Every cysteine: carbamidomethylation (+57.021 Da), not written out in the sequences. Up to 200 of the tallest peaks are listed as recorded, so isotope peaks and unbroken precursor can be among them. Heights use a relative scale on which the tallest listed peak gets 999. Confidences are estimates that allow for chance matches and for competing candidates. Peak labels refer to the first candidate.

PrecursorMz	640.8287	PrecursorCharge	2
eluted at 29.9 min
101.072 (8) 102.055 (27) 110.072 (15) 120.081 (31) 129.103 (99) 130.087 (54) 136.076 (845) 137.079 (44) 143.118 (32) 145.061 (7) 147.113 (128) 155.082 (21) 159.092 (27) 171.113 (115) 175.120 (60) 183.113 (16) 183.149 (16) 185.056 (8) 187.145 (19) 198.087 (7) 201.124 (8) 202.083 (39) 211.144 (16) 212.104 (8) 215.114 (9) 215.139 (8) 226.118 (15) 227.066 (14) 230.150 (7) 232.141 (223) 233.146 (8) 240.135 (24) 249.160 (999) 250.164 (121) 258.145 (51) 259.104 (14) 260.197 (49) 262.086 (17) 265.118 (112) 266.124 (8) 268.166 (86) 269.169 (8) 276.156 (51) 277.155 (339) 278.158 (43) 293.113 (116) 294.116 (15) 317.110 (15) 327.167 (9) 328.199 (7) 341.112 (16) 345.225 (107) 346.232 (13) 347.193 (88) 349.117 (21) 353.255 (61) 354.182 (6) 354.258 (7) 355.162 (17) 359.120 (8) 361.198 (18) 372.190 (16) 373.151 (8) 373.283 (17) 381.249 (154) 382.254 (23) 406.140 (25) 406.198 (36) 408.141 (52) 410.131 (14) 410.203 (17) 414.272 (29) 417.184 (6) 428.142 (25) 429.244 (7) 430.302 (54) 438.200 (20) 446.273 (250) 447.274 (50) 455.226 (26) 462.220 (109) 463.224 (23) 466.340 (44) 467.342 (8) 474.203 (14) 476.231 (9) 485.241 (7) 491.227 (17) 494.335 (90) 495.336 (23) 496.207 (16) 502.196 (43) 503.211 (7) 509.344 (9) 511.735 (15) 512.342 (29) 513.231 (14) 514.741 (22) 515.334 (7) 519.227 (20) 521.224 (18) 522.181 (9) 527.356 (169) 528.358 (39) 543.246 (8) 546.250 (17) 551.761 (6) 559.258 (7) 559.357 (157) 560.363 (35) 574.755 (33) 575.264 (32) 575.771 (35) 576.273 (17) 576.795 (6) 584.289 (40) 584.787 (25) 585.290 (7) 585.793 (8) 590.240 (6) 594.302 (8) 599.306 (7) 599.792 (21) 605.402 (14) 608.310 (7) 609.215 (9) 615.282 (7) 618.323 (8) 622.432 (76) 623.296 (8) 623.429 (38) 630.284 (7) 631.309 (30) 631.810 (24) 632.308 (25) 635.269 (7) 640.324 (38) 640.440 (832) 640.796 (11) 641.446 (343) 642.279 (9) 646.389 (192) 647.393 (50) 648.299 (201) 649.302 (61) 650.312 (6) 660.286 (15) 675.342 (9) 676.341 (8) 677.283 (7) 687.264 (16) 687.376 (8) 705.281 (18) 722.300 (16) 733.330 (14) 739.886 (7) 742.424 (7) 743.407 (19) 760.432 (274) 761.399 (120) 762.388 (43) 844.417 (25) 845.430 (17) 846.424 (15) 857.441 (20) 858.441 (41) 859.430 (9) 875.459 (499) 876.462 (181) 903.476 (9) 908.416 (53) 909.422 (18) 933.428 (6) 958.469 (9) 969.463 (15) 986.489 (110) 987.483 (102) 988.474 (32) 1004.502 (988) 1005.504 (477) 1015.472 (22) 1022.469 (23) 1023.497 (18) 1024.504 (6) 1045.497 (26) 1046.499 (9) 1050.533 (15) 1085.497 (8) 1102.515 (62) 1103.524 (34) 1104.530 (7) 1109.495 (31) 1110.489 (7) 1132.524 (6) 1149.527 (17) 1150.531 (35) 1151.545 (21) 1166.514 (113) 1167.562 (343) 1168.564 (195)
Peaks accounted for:
  102.06 immonium E
  136.08 immonium Y
  137.08 immonium Y M+1
  175.12 y(1)
  183.11 internal-SL-H2O
  187.15 internal-LT-CO
  201.12 internal-SL
  202.08 internal-NS
  215.11 y(2)-NH3
  215.14 internal-LT
  232.14 y(2)
  233.15 y(2) M+1
  249.16 a(2)
  250.16 a(2) M+1
  265.12 internal-YE-CO
  266.12 internal-YE-CO M+1
  277.16 b(2)
  278.16 b(2) M+1
  293.11 internal-YE
  294.12 internal-YE M+1
  317.11 internal-DNS
  328.20 y(3)-NH3
  341.11 internal-EDN-H2O
  345.23 y(3)
  346.23 y(3) M+1
  359.12 internal-EDN
  406.20 b(3)
  408.14 internal-YED
  429.24 y(4)-NH3
  446.27 y(4)
  447.27 y(4) M+1
  503.21 b(4)-H2O
  521.22 b(4)
  522.18 internal-YEDN
  559.36 y(5)
  560.36 y(5) M+1
  575.77 y(10)-NH3 2+
  576.27 y(10)-NH3 2+ M+1
  584.29 y(10) 2+
  584.79 y(10) 2+ M+1
  585.29 y(10) 2+ M+2
  585.79 y(10) 2+ M+3
  635.27 b(5)
  646.39 y(6)
  647.39 y(6) M+1
  722.30 b(6)
  742.42 y(7)-H2O
  743.41 y(7)-NH3
  760.43 y(7)
  857.44 y(8)-H2O
  875.46 y(8)
  876.46 y(8) M+1
  986.49 y(9)-H2O
  987.48 y(9)-H2O M+1
  988.47 y(9)-H2O M+2
  1004.50 y(9)
  1005.50 y(9) M+1
  1150.53 y(10)-NH3
  1151.55 y(10)-NH3 M+1
  1167.56 y(10)
  1168.56 y(10) M+1
Proposed peptide: IYEDNSLTIGR [99%]
Formula: C55H89N15O20; Precursor mass error: +1.6 ppm; Intensity explained: 60%; Bond coverage: 10 of 10; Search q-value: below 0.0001; Taxon: Photorhabdus laumondii; Order not shown by the fragments: none
Apparently also in the isolation window: IGSNM[Oxidation]IWDAEK (2+, m/z 640.30): y(1) 147.11, b(2) 171.11, b(3) 258.15, y(2) 276.16, y(3) 347.19, b(4) 372.19, y(4) 462.22, b(5) 519.23, b(6) 632.31, y(5) 648.30, y(7) 908.42, b(8) 933.43, y(8) 1022.47, y(9) 1109.50, y(10) 1166.51

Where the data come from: The sample analysed here came from Photorhabdus laumondii. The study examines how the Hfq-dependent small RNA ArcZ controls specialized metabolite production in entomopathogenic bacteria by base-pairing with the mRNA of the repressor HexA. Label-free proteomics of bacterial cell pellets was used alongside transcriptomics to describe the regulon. Protein cleavage by trypsin. Measurements were performed with Q Exactive as the instrument.